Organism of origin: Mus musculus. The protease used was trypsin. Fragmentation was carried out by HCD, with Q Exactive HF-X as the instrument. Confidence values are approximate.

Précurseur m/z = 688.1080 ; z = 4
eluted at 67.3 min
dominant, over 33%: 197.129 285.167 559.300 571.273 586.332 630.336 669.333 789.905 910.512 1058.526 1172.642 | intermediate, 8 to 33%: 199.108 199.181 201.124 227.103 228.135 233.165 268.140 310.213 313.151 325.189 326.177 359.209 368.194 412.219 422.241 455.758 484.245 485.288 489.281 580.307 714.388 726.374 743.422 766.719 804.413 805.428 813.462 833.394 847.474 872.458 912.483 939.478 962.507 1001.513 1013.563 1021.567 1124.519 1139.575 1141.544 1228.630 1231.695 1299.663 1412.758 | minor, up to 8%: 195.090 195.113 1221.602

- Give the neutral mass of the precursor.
  2748.403 Da. Working: subtract the proton mass 1.00728 from the m/z, then multiply by 4.

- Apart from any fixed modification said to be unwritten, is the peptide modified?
  No modifications to list.

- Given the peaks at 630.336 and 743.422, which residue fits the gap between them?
  The difference is 113.086, which corresponds to leucine or isoleucine (L/I), residue mass 113.084.

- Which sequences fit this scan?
  #1 QRPQWKDSDPVLAGIGEEIAHFQK [0.99]

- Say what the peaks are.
  422.24 y3
559.30 y4
630.34 y5
743.42 y6
872.46 y7
1001.51 y8
1058.53 y9
1228.63 y11
1299.66 y12
1412.76 y13
285.17 b2
939.48 b7
1141.54 b9
571.27 b9++
669.33 b11++
789.91 b14++
268.14 b2-NH3
1124.52 b9-NH3
197.13 internal PV
228.14 internal GIG
310.21 internal PVL
Likely co-fragmented peptide: SPQVPAAQQMLNFPEKNKEKPIDLQNFGLR (5+, m/z 688.37): b3 313.15, b4 412.22, b6 580.31, y7 847.47, y8 962.51, y10 1172.64